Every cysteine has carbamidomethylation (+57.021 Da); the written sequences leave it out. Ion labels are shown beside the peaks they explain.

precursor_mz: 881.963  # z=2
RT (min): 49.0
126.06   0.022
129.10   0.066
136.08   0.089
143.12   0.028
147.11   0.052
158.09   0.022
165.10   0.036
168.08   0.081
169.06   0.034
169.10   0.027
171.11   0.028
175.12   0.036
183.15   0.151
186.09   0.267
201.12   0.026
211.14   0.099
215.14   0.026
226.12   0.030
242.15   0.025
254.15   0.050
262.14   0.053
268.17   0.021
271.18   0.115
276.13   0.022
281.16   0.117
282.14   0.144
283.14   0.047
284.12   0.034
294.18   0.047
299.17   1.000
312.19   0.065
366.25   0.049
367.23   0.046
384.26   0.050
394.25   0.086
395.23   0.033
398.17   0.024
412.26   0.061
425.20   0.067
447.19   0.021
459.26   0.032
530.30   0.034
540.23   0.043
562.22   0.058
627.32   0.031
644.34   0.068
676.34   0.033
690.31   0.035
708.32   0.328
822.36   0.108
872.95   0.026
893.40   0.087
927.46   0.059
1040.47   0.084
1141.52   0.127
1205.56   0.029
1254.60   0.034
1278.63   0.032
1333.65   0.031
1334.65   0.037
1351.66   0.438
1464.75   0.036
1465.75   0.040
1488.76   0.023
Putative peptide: no reliable match
Precursor neutral mass: 1761.911 Da

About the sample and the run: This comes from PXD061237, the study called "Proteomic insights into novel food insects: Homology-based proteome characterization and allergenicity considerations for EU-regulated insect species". Six edible insect species were profiled by nanoflow LC-MS/MS to build homology-based protein databases and detect allergens. The design compares species rather than treatments. Sample conditions: material: dried whole insect powder. Protein cleavage by trypsin. Data were collected on Q Exactive HF.